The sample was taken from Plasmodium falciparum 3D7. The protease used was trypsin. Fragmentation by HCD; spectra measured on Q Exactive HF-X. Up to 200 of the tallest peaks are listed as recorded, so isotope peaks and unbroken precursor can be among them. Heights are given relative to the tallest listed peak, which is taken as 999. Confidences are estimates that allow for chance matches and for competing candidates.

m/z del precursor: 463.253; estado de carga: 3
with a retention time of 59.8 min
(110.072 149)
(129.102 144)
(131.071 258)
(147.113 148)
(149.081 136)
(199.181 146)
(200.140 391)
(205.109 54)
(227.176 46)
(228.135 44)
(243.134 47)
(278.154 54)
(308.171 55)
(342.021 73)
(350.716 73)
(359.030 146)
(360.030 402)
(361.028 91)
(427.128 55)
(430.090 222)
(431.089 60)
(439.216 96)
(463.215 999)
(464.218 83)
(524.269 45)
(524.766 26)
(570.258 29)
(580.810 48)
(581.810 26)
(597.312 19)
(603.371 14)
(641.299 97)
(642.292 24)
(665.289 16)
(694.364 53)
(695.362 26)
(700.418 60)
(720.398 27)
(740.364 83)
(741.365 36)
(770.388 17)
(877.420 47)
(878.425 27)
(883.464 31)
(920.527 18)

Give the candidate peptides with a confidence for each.
* NILGIHVAEYMK (99%)

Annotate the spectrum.
147.113 [y1], 278.154 [y2], 570.258 [y4], 641.299 [y5], 740.364 [y6], 877.420 [y7], 439.216 [y7++], 524.269 [y9++], 580.810 [y10++], 228.135 [b2], 129.102 [y1-H2O], 200.140 [a2], 308.171 [int(GIH)], 110.072 [imm. H], 524.766 [y9++ 13C], 741.365 [y6 13C], 878.425 [y7 13C]

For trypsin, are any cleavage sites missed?
None were missed.

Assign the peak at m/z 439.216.
Assignment for m/z 439.216: y7++, i.e. the last 7 residues (HVAEYMK), charge 2+.